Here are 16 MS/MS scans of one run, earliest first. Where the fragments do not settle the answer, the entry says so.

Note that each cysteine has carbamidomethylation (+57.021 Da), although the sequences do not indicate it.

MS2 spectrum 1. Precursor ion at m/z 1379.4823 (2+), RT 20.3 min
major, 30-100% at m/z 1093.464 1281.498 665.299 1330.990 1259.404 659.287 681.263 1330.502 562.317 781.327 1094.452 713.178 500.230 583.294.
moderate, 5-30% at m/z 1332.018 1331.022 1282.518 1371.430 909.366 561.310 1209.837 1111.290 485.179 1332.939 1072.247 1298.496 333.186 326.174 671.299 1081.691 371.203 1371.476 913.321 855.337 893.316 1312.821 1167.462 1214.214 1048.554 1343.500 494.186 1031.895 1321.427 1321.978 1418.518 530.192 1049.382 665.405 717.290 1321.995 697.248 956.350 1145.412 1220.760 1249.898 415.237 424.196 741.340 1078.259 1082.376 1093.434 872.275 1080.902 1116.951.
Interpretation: LQEEGGGS(ph)DEEETGS(ph)PSEDGM(ox)QSAR, fair, 70% / LQEEGGGSDEEET(ph)GS(ph)PSEDGM(ox)QSAR, speculative, 10% / LQEEGGGS(ph)DEEET(ph)GSPSEDGM(ox)QSAR, speculative, 5%
Too few site-determining ions to place the modification firmly.
Precursor neutral mass: 2756.950 Da
Matched peaks (top candidate): 333.186: y3, 665.299: y6, 909.366: y8, 1093.464: y10, 1418.518: y13, 500.230: b4, 671.299: b7, 1082.376: b10, 1145.412: y22-H3PO4++, 1249.898: y23-H2O++, 855.337: b9-H3PO4, 1343.500: b13-H3PO4, 1330.502: p-H3PO4++

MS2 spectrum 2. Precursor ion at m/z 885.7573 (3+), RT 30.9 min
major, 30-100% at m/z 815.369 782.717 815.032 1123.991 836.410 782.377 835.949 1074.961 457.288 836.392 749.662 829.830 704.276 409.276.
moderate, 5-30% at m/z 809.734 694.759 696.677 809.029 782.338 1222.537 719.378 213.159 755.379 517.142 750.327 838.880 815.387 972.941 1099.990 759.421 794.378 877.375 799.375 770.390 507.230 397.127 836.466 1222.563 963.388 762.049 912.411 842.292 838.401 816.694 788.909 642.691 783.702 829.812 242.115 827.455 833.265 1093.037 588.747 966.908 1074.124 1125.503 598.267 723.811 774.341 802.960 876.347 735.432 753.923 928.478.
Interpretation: IVPVVSQSECKEEALQM(ox)SS(ph)PGRK, tentative, 45% / IVPVVSQSECKEEALQM(ox)S(ph)SPGRK, speculative, 15%
Too few site-determining ions to place the modification firmly.
Precursor neutral mass: 2654.250 Da
Matched peaks (top candidate): 457.288: y4, 966.908: y16++, 1123.991: y19++, 815.032: y21+++, 213.159: b2, 409.276: b4, 1099.990: b19++, 815.369: y21+++ isotope

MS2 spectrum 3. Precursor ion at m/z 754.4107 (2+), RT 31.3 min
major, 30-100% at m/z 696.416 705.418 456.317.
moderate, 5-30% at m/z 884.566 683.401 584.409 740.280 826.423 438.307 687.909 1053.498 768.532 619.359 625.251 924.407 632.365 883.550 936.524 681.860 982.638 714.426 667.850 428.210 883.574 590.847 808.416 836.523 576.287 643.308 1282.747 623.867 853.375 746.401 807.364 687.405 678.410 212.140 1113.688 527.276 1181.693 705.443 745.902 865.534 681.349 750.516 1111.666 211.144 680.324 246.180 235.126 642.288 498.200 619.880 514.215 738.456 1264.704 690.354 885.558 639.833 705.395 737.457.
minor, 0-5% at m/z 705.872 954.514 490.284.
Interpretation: KTS(ph)EVDLAKPLVK, firm, 98%
Calculated monoisotopic mass: 1506.8059 Da | Bond coverage: 11 of 12 | Precursor neutral mass: 1506.807 Da
Matched peaks: 246.180: y2, 456.317: y4, 584.409: y5, 768.532: y7, 883.550: y8, 982.638: y9, 1111.666: y10, 639.833: y11++, 690.354: y12++, 625.251: b5, 740.280: b6, 853.375: b7, 924.407: b8, 681.349: b12++, 438.307: y4-H2O, 865.534: y8-H2O, 590.847: y11-H3PO4++, 681.860: y12-NH3++, 212.140: b2-H2O, 428.210: b4-H3PO4, 527.276: b5-H3PO4, 826.423: b8-H3PO4, 954.514: b9-H3PO4, 632.365: b12-H3PO4++, 705.418: p-H3PO4++, 745.902: p-NH3++, 211.144: int. PL, 746.401: p-NH3++ isotope

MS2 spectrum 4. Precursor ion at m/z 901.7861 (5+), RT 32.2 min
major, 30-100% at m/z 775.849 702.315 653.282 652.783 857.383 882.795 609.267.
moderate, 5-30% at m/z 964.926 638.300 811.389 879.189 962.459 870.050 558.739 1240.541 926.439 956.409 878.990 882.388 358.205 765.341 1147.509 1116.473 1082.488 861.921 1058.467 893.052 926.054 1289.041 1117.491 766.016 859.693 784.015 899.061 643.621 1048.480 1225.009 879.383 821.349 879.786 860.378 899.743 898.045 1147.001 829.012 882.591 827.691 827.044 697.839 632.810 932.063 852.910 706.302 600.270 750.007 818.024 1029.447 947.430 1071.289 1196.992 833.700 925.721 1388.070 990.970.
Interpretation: TKQPQENTTHVEEVTEAGDS(ph)EGEQSYFVSTPDEHPGGHDR, fair, 75% / TKQPQENTTHVEEVT(ph)EAGDSEGEQSYFVSTPDEHPGGHDR, speculative, 10%
Too few site-determining ions to place the modification firmly.
Precursor neutral mass: 4503.894 Da
Matched peaks (top candidate): 638.300: y6, 1116.473: y10, 558.739: y10++, 609.267: y11++, 652.783: y12++, 702.315: y13++, 775.849: y14++, 857.383: y15++, 964.926: y17++, 643.621: y17+++, 1029.447: y18++, 358.205: b3, 632.810: b11++, 811.389: b14++, 861.921: b15++, 926.439: b16++, 1289.041: b23++, 859.693: b23+++, 600.270: y11-H2O++, 956.409: y17-NH3++, 1196.992: y21-H2O++, 852.910: b15-H2O++, 1082.488: b20-H3PO4++, 1147.001: b21-H3PO4++, 1388.070: b25-NH3++, 653.282: y12++ isotope, 1147.509: b21-H3PO4++ isotope

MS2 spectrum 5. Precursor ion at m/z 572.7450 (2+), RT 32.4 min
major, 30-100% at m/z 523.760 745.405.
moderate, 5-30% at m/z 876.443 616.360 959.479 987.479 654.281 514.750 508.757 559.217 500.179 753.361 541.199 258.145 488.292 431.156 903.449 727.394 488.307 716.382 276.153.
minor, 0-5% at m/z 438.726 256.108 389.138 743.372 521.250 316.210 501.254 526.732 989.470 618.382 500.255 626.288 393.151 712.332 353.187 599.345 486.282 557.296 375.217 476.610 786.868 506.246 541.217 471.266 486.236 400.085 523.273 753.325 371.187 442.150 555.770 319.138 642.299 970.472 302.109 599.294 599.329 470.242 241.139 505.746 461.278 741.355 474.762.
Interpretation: S(ph)TMEQLVEK, fair, 75% / ST(ph)MEQLVEK, speculative, 20%
Too few site-determining ions to place the modification firmly.
Precursor neutral mass: 1143.475 Da
Matched peaks (top candidate): 276.153: y2, 375.217: y3, 488.307: y4, 616.360: y5, 745.405: y6, 876.443: y7, 438.726: y7++, 258.145: y2-H2O, 599.329: y5-NH3, 727.394: y6-H2O, 959.479: y8-H2O, 431.156: b4-H3PO4, 559.217: b5-H3PO4, 523.760: p-H3PO4++, 371.187: int. EQL

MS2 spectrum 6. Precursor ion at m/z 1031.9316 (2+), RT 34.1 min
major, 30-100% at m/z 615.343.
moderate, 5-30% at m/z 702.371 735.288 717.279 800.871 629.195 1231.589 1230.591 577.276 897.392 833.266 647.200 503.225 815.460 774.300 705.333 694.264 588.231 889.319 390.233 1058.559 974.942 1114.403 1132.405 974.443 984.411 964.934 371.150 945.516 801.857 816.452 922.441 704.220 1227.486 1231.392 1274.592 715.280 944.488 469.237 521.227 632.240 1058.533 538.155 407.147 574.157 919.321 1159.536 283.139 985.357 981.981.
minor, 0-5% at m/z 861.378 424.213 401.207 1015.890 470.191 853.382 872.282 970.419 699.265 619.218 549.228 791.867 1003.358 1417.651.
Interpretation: (pyro)-QPSS(ph)PSGEGDGGELSPQGVSK, fair, 75% / (pyro)-QPS(ph)SPSGEGDGGELSPQGVSK, speculative, 20% / (pyro)-QPSSPS(ph)GEGDGGELSPQGVSK, speculative, 5%
Too few site-determining ions to place the modification firmly.
Precursor neutral mass: 2061.849 Da
Matched peaks (top candidate): 390.233: y4, 615.343: y6, 702.371: y7, 815.460: y8, 944.488: y9, 1058.559: y11, 1230.591: y13, 800.871: y17++, 647.200: b6, 704.220: b7, 833.266: b8, 791.867: y17-H2O++, 549.228: b6-H3PO4, 629.195: b6-H2O, 735.288: b8-H3PO4, 872.282: b9-H2O, 1231.392: b13-NH3, 283.139: int. PQG, 469.237: int. PQGVS, 1231.589: y13 isotope

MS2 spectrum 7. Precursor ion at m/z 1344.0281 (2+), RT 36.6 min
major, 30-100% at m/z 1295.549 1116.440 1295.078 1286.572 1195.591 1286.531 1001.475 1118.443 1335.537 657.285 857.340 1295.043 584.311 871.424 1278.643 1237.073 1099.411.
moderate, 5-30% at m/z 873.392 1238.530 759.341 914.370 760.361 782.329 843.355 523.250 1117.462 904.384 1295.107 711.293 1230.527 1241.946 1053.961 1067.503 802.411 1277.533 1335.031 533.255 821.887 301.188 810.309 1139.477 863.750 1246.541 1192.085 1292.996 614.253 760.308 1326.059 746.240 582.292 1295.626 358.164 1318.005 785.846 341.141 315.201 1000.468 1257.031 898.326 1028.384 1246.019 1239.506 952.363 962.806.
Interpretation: S(ph)PQGSAESTSSDKDDDEATDYVFR, fair, 80% / SPQGSAESTSS(ph)DKDDDEATDYVFR, speculative, 5%
Too few site-determining ions to place the modification firmly.
Precursor neutral mass: 2686.042 Da
Matched peaks (top candidate): 584.311: y4, 871.424: y7, 1000.468: y8, 1230.527: y10, 1099.411: b11, 785.846: y13-H2O++, 1139.477: y21-NH3++, 914.370: b10-H3PO4, 1116.440: b12-H3PO4, 1295.043: p-H3PO4++, 1335.031: p-H2O++, 1335.537: p-NH3++, 1295.549: p-H3PO4++ isotope

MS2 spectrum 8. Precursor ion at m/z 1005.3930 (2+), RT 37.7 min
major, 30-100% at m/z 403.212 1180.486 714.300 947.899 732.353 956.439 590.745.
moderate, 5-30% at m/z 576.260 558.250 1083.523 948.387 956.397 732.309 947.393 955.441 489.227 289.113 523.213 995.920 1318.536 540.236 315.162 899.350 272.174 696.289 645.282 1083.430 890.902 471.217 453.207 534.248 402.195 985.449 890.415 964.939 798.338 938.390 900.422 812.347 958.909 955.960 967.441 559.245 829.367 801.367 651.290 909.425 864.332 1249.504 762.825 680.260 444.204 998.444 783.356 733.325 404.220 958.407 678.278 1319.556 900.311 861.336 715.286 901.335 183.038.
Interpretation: SLNSSSSS(ph)PPSS(ph)PTMMPR, good, 90% / SLNSSSS(ph)SPPSS(ph)PTMMPR, speculative, 5%
Too few site-determining ions to place the modification firmly.
Calculated monoisotopic mass: 2008.7673 Da | Bond coverage: 11 of 17 | Precursor neutral mass: 2008.771 Da
Matched peaks (top candidate): 272.174: y2, 403.212: y3, 534.248: y4, 732.353: y6, 899.350: y7, 1083.430: y9, 1180.486: y10, 590.745: y10++, 315.162: b3, 402.195: b4, 489.227: b5, 576.260: b6, 801.367: y7-H3PO4, 985.449: y9-H3PO4, 1249.504: y11-H3PO4, 471.217: b5-H2O, 558.250: b6-H2O, 645.282: b7-H2O, 732.309: b8-H3PO4, 829.367: b9-H3PO4, 956.397: p-H3PO4++, 289.113: int. NSS

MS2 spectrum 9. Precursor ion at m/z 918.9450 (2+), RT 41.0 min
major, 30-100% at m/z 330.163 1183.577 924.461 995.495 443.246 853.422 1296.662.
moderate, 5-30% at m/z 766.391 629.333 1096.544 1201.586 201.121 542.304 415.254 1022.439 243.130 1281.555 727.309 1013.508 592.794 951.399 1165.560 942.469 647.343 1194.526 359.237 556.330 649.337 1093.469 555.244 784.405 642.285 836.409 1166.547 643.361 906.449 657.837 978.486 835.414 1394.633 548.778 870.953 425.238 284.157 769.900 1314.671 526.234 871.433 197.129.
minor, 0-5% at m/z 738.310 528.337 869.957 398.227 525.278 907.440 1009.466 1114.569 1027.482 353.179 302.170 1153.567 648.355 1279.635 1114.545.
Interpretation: SLEIISTAASHSNS(ph)AIR, firm, 98%
Calculated monoisotopic mass: 1835.8779 Da | Bond coverage: 11 of 16 | Precursor neutral mass: 1835.875 Da
Matched peaks: 359.237: y3, 526.234: y4, 727.309: y6, 951.399: y8, 1022.439: y9, 1093.469: y10, 1194.526: y11, 1281.555: y12, 1394.633: y13, 201.121: b2, 330.163: b3, 443.246: b4, 556.330: b5, 643.361: b6, 542.304: y5-H3PO4, 629.333: y6-H3PO4, 766.391: y7-H3PO4, 853.422: y8-H3PO4, 924.461: y9-H3PO4, 995.495: y10-H3PO4, 1096.544: y11-H3PO4, 548.778: y11-H3PO4++, 1183.577: y12-H3PO4, 1296.662: y13-H3PO4, 769.900: y15-H3PO4++, 425.238: b4-H2O, 302.170: a3, 415.254: a4, 528.337: a5, 869.957: p-H3PO4++, 243.130: int. LE

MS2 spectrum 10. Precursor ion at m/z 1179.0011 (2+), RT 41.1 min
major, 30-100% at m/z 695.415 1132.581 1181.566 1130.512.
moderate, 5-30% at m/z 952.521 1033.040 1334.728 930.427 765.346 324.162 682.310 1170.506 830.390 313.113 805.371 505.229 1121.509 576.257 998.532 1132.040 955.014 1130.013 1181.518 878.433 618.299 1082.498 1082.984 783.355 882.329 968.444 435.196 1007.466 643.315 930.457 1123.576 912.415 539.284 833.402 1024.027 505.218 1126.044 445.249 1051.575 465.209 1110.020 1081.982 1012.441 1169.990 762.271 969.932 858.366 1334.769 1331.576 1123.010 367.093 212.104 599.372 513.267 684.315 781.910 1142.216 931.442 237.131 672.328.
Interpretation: VHSPSGALEECYVT(ph)EIDQDK, fair, 70% / VHSPSGALEECY(ph)VTEIDQDK, speculative, 20%
Too few site-determining ions to place the modification firmly.
Precursor neutral mass: 2355.988 Da
Matched peaks (top candidate): 505.218: y4, 618.299: y5, 237.131: b2, 324.162: b3, 878.433: b9, 1007.466: b10, 830.390: y7-H3PO4, 1130.013: p-H3PO4++, 1169.990: p-H2O++, 1130.512: p-H3PO4++ isotope

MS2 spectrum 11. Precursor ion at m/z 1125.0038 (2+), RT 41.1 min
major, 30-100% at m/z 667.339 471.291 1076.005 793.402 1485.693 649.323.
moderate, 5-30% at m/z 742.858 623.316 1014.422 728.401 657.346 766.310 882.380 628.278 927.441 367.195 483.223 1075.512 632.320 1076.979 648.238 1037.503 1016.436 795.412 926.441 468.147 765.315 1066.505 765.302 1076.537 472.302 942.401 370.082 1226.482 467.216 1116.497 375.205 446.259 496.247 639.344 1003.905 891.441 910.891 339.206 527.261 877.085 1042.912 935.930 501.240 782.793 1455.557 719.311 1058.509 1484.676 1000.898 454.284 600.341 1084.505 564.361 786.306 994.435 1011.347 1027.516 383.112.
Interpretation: DGKS(ph)PTVPCLQEEAGEPLGGK, good, 90%
Calculated monoisotopic mass: 2248.0083 Da | Bond coverage: 6 of 20 | Precursor neutral mass: 2247.993 Da
Matched peaks: 471.291: y5, 600.341: y6, 657.346: y7, 728.401: y8, 1484.676: y14, 742.858: y14++, 891.441: y17++, 468.147: b4, 765.315: b7, 639.344: y7-H2O, 1058.509: y20-H2O++, 467.216: b5-H3PO4, 648.238: b6-H2O, 667.339: b7-H3PO4, 1037.503: b10-H3PO4, 1076.005: p-H3PO4++, 1116.497: p-NH3++

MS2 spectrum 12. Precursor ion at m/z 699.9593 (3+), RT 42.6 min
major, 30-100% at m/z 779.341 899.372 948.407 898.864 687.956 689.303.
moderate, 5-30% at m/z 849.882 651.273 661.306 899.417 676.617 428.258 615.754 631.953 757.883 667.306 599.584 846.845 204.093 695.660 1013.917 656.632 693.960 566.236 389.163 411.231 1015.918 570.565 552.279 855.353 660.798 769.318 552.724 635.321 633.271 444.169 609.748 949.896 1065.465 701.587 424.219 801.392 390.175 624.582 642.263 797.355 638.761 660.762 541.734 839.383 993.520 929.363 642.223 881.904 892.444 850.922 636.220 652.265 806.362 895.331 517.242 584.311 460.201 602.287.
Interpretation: AMVSPFHS(ph)PPSTPSS(ph)PGVR, fair, 70% / AMVSPFHS(ph)PPSTPS(ph)SPGVR, speculative, 20%
Too few site-determining ions to place the modification firmly.
Precursor neutral mass: 2096.856 Da
Matched peaks (top candidate): 428.258: y4, 779.341: y7, 390.175: y7++, 855.353: y15++, 898.864: y16++, 599.584: y16+++, 948.407: y17++, 1013.917: y18++, 566.236: b10++, 609.748: b11++, 411.231: y4-NH3, 584.311: y6-H3PO4, 806.362: y15-H3PO4++, 846.845: y15-NH3++, 849.882: y16-H3PO4++, 899.417: y17-H3PO4++, 839.383: b8-H3PO4, 517.242: b10-H3PO4++, 651.273: b12-H2O++, 667.306: p-H3PO4+++, 693.960: p-H2O+++, 899.372: y16++ isotope

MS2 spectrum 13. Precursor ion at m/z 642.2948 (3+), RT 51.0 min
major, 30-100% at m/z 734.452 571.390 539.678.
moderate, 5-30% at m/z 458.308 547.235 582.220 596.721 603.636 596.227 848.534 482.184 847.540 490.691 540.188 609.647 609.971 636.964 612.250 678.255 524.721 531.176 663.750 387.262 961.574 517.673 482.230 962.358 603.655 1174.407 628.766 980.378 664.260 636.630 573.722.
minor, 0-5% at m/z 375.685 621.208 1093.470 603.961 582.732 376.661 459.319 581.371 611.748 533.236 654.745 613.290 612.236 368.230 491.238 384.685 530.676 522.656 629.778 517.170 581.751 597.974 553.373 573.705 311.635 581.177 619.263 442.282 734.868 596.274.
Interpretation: KRTS(ph)S(ph)EDNLYLAVLR, tentative, 50% / KRT(ph)SS(ph)EDNLYLAVLR, speculative, 20% / KRT(ph)S(ph)SEDNLYLAVLR, speculative, 15%
Too few site-determining ions to place the modification firmly.
Precursor neutral mass: 1923.863 Da
Matched peaks (top candidate): 387.262: y3, 458.308: y4, 571.390: y5, 734.452: y6, 847.540: y7, 961.574: y8, 539.678: b8++, 596.227: b9++, 311.635: b5-H3PO4++, 980.378: b8-H3PO4, 490.691: b8-H3PO4++, 530.676: b8-H2O++, 531.176: b8-NH3++, 1093.470: b9-H3PO4, 1174.407: b9-NH3, 547.235: b9-H3PO4++, 628.766: b10-H3PO4++, 609.647: p-H3PO4+++, 636.630: p-NH3+++, 636.964: p-NH3+++ isotope

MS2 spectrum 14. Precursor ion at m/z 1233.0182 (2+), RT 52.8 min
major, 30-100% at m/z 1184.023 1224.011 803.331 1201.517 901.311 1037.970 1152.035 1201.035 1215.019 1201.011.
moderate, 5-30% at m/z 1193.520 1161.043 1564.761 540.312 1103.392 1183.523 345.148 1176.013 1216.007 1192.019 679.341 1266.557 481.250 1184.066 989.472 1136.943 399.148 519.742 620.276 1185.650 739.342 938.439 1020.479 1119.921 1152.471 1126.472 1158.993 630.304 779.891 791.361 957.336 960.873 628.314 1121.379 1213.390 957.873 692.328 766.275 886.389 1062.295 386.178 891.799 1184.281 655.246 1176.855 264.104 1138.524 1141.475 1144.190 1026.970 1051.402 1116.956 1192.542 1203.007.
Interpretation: EM(ox)DTART(ph)PLSEAEFEEIMNR, tentative, 45% / EM(ox)DT(ph)ARTPLSEAEFEEIMNR, speculative, 10%
Too few site-determining ions to place the modification firmly.
Precursor neutral mass: 2464.022 Da
Matched peaks (top candidate): 791.361: y6, 938.439: y7, 1138.524: y9, 1564.761: y13, 901.311: b7, 803.331: b7-H3PO4, 957.873: b16-H2O++, 1136.943: b19-H2O++, 1184.023: p-H3PO4++, 1224.011: p-H2O++

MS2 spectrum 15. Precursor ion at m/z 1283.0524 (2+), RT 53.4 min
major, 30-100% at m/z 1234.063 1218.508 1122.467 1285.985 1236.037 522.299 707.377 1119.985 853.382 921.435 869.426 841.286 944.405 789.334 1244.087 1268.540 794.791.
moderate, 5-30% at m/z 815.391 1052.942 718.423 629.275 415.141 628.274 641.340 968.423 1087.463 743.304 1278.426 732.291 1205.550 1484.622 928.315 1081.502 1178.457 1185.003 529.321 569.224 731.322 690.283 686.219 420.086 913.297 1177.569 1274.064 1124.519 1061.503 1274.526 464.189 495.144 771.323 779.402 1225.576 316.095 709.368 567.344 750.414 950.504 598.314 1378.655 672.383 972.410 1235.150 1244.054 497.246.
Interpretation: S(ph)SRPSMDSEGGSLLLDEDSEVFK, fair, 70% / SSRPS(ph)MDSEGGSLLLDEDSEVFK, speculative, 10% / SS(ph)RPSMDSEGGSLLLDEDSEVFK, speculative, 5%
Too few site-determining ions to place the modification firmly.
Precursor neutral mass: 2564.090 Da
Matched peaks (top candidate): 522.299: y4, 853.382: y7, 968.423: y8, 1081.502: y9, 841.286: b7, 928.315: b8, 1484.622: b14, 1177.569: y10-NH3, 497.246: b5-H3PO4, 743.304: b7-H3PO4, 1087.463: b21-H3PO4++, 1234.063: p-H3PO4++, 1274.064: p-H2O++, 1274.526: p-NH3++

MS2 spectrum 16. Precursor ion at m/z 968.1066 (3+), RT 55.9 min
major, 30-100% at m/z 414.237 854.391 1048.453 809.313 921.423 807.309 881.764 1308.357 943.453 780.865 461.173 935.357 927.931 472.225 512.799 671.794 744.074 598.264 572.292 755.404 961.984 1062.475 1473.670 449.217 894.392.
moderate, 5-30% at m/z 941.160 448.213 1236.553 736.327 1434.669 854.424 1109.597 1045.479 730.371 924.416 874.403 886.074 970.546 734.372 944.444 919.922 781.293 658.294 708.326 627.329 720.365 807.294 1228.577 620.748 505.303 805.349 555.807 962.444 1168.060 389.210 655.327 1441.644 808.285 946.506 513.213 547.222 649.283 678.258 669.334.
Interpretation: ALTQPS(ph)PVSTPSSVQFFLQEDDSADR, tentative, 60% / ALTQPSPVST(ph)PSSVQFFLQEDDSADR, speculative, 10% / ALTQPSPVSTPSS(ph)VQFFLQEDDSADR, speculative, 5%
Too few site-determining ions to place the modification firmly.
Precursor neutral mass: 2901.298 Da
Matched peaks (top candidate): 448.213: y4, 678.258: y6, 807.309: y7, 935.357: y8, 1048.453: y9, 598.264: y10++, 671.794: y11++, 414.237: b4, 874.403: b8, 1062.475: b10, 1236.553: y22-NH3++, 1045.479: b10-NH3, 1228.577: b12-H2O, 962.444: p-NH3+++

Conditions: Sample from Homo sapiens. Proteogenomic study of adenocarcinoma of the esophagogastric junction (AEG), profiling the proteome and phosphoproteome of tumor tissues and paired normal adjacent tissues from 103 untreated patients. Tumor versus normal differences and proteomic subtypes of tumors were examined. Digestion protease: trypsin. The measurements were made on autoflex.